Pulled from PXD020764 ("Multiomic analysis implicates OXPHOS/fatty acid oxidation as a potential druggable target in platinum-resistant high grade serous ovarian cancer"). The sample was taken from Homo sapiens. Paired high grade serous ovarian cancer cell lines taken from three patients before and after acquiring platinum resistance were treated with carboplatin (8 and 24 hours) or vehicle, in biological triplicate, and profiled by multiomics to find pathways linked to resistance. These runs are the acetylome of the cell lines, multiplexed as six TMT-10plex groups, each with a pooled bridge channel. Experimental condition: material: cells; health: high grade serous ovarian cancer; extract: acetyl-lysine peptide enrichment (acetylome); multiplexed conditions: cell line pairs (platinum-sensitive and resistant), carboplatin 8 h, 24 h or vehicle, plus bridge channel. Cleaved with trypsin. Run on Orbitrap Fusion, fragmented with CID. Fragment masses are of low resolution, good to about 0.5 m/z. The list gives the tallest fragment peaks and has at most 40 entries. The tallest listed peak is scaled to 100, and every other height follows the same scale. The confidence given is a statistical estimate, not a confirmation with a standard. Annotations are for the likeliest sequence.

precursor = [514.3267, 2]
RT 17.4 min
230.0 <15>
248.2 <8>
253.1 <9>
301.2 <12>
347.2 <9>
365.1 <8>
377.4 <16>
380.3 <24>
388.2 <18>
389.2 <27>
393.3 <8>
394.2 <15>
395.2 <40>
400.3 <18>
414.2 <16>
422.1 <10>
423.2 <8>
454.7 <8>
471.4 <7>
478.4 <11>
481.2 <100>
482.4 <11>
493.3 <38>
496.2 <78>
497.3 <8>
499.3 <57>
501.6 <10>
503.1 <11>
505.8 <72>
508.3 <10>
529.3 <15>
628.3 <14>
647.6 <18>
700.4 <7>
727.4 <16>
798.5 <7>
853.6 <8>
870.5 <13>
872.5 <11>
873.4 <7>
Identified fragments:
529.3	y4
628.3	y5
727.4	y6
301.2	b1
400.3	b2
499.3	b3
853.6	b6
414.2	y3-H2O
471.4	a3
505.8	precursor-H2O(2+)
Best candidate: [+229.1629]-AVVPSK[+42.0106]R
Est. probability: 0.95
Other candidates: n/a
Theoretical neutral mass: 1026.6389 Da
Cleavages seen: 4 of 6
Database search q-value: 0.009
Stretches of unproven order: P4-K6